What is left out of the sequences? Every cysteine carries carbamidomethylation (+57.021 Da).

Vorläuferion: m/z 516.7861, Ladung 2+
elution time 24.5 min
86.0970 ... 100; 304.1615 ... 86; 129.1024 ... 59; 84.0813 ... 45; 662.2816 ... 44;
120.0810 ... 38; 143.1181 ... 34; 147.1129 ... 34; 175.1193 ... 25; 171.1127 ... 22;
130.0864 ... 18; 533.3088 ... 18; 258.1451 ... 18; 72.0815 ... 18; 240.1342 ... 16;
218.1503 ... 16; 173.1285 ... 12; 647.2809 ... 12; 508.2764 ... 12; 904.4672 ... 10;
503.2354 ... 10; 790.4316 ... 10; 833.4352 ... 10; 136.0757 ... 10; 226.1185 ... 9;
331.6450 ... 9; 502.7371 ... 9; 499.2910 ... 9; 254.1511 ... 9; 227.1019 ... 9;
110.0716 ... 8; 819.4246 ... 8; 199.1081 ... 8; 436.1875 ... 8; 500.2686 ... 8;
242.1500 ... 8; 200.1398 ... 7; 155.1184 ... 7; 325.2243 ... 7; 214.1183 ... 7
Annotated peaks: 147.11 y1 +K; 218.15 y2 +A; 533.31 y5 +PFA; 833.44 y7 +NW; 904.47 y8 +A; 200.14 b2 +KA; 129.10 y1-H2O; 130.09 y1-NH3; 508.28 precursor-NH3++; 84.08 imm. K-NH3; 120.08 imm. F
Leading candidate: KANWPFAAK
Confidence in the match: high
Other candidates: n/a
Modifications: none
Intensity explained: 33%
Bonds covered: 5 of 8
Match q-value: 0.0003
Protein's organism: Psylliodes chrysocephalus

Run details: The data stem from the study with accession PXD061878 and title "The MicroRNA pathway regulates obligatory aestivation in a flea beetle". The sample analysed here came from Psylliodes chrysocephalus. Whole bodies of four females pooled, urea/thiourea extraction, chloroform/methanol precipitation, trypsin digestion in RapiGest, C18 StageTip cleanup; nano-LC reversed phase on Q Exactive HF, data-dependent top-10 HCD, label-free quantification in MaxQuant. Peptides were generated by digestion with trypsin. Fragmentation | HCD.